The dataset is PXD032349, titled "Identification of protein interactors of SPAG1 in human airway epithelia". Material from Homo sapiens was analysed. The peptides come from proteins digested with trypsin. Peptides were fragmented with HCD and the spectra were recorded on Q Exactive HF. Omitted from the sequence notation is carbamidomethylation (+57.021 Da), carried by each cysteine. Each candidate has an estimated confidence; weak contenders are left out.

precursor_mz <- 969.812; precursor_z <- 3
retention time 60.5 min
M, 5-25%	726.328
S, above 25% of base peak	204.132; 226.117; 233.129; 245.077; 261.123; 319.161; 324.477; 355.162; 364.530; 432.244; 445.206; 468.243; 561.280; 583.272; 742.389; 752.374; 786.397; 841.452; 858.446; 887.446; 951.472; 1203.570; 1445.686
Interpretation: IVQTYHVNM[+15.9949]AGTNPYTTITPQEIN[+0.9840]GK (prob. 0.90)
PTMs: oxidation on M9 and deamidation on N24; Formula: C127H199N33O43S; Explained intensity: 70%; Bond coverage: 9 of 25; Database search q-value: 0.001; Source protein: Alpha-actinin-1 (ACTN1, P12814); Location: 578-603; Taxon: Homo sapiens; Observed mass: 2906.414 Da
What each peak is:
786.397,y7
887.446,y8
319.161,y3
1445.686,b13
233.129,internal PY-CO
355.162,internal PQE
261.123,internal PY
561.280,y5
204.132,y2
226.117,internal PQ
468.243,internal PQEI
432.244,y4
583.272,internal PQEIN[+0.9840]
841.452,b7
742.389,b6